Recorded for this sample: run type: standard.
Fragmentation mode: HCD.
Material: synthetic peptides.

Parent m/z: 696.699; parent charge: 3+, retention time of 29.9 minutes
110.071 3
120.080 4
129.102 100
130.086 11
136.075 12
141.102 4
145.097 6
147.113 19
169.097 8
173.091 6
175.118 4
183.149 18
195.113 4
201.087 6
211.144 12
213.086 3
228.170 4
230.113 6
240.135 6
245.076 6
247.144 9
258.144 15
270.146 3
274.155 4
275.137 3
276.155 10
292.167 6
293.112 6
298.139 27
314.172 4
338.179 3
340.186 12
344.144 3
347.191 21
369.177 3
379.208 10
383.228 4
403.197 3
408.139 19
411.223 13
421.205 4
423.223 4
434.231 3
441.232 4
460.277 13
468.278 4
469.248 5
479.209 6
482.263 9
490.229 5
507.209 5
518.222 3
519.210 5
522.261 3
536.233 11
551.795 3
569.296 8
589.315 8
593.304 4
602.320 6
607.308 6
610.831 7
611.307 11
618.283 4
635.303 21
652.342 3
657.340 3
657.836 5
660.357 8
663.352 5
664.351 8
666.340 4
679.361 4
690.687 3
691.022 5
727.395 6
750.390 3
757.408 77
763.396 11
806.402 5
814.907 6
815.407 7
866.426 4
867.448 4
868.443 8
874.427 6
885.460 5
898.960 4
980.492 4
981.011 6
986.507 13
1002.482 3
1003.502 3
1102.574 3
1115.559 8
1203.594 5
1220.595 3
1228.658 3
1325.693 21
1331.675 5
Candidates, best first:
1. KYEDVKPLETQPAEIAEK: almost certain, 99%
Molecular formula: C93H150N22O32 | Neutral mass: 2087.075 Da | Order taken from the database: none
Interpreted peaks:
129.102,y(1)-H2O
130.086,y(1)-NH3
136.075,Y immonium
141.102,internal PA-CO
147.113,y(1)
169.097,internal PA
173.091,internal AE-CO
183.149,internal PL-CO
201.087,internal AE
211.144,internal PL
228.170,internal VK
230.113,internal TQ
245.076,internal ED
258.144,y(2)-H2O
274.155,b(2)-H2O
275.137,b(2)-NH3
276.155,y(2)
292.167,b(2)
293.112,internal YE
298.139,internal PAE
314.172,internal AEI
340.186,internal PLE
344.144,internal EDV
347.191,y(3)
379.208,y(7) 2+
403.197,b(3)-H2O
408.139,internal YED
411.223,internal PAEI
421.205,b(3)
434.231,y(8)-H2O 2+
441.232,internal PLET
460.277,y(4)
468.278,internal KPLE
482.263,internal PAEIA
507.209,internal YEDV
518.222,b(4)-H2O
519.210,b(4)-NH3
536.233,b(4)
551.795,b(9) 2+
569.296,internal PLETQ
589.315,y(5)
593.304,b(10)-H2O 2+
602.320,b(10) 2+
607.308,a(5)
611.307,internal PAEIAE
618.283,b(5)-NH3
635.303,b(5)
657.340,b(11)-H2O 2+
657.836,b(11)-NH3 2+
660.357,y(6)
663.352,y(12) 2+
666.340,b(11) 2+
690.687,p-H2O 3+
691.022,p-NH3 3+
727.395,y(13) 2+
750.390,b(13) 2+
757.408,y(7)
763.396,b(6)
806.402,b(14)-NH3 2+
814.907,b(14) 2+
815.407,b(14) 2+ isotope
867.448,y(8)-H2O
868.443,y(8)-NH3
885.460,y(8)
898.960,y(16) 2+
980.492,y(17) 2+
986.507,y(9)
1102.574,b(9)
1115.559,y(10)
1228.658,y(11)
1325.693,y(12)
1331.675,b(11)